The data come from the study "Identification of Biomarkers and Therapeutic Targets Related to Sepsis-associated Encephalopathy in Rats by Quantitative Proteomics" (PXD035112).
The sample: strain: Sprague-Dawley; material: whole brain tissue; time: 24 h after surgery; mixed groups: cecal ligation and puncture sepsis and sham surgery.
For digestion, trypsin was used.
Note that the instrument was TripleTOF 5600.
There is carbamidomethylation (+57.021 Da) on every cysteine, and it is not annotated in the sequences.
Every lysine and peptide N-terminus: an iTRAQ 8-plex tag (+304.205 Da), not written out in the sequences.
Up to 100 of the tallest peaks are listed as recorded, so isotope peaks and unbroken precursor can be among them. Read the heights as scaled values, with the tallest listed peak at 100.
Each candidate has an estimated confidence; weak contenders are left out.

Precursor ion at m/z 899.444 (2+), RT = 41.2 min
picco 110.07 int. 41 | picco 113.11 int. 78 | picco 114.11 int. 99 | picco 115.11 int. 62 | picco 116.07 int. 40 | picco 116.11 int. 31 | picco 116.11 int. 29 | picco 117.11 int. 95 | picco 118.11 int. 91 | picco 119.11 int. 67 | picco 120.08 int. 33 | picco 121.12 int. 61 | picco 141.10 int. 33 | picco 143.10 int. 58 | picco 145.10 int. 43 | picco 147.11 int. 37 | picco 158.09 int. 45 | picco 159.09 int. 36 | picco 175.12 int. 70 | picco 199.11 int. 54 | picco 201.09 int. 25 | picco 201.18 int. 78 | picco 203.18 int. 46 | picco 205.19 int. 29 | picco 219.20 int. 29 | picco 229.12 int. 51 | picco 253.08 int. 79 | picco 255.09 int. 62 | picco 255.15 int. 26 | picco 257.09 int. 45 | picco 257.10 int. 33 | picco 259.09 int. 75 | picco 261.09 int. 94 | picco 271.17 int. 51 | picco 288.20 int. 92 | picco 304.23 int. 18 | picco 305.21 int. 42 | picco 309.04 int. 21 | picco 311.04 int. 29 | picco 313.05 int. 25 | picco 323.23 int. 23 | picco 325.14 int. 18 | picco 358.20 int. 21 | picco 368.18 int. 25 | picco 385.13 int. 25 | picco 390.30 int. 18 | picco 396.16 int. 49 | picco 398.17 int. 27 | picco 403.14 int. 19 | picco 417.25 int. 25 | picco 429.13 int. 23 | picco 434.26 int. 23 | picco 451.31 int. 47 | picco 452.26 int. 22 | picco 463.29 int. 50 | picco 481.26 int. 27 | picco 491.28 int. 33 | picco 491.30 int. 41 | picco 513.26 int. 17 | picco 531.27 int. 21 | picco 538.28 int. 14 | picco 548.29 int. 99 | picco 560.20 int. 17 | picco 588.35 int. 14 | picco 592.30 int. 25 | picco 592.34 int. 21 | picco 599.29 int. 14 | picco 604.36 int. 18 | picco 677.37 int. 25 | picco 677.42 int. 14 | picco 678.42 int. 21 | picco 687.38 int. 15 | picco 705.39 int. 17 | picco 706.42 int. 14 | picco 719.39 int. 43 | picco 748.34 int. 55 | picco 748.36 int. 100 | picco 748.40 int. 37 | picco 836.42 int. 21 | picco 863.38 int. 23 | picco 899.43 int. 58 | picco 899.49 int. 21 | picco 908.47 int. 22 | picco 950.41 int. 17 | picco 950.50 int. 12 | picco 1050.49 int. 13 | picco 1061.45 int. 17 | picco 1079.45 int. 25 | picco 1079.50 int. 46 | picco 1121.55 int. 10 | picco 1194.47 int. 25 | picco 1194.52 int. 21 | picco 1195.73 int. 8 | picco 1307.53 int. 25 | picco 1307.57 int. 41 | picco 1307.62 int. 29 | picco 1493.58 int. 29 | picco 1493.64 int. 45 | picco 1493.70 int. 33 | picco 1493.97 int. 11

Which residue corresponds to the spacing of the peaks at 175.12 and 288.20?
With a residue mass of 113.08, leucine or isoleucine (L/I) matches the gap of 113.08.

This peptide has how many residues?
A total of 12 residues.

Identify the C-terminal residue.
Arginine, i.e. R.

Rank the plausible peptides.
#1 WLDESDAEMELR, probability 0.99

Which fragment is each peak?
113.11 reporter ion, 114.11 reporter ion, 115.11 reporter ion, 116.11 reporter ion, 116.11 reporter ion, 117.11 reporter ion, 118.11 reporter ion, 119.11 reporter ion, 121.12 reporter ion, 158.09 y1-NH3, 175.12 y1, 271.17 y2-NH3, 288.20 y2, 403.14 ESDA internal, 417.25 y3, 463.29 a1, 491.30 b1, 548.29 y4, 604.36 b2, 719.39 b3, 748.36 y6, 863.38 y7, 950.41 y8, 1050.49 b6, 1061.45 y9-H2O, 1079.45 y9, 1121.55 b7, 1194.47 y10, 1307.57 y11

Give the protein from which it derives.
Very-long-chain (3R)-3-hydroxyacyl-CoA dehydratase (Hacd3, A6J5D7), residues 110 to 121.

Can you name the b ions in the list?
b1, b2, b3, b6 and b7.

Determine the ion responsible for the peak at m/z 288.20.
The ion y2 gives the peak at m/z 288.20; it corresponds to the last 2 residues (LR), charge 1+.

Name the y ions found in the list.
y1, y2, y3, y4, y6, y7, y8, y9, y10 and y11.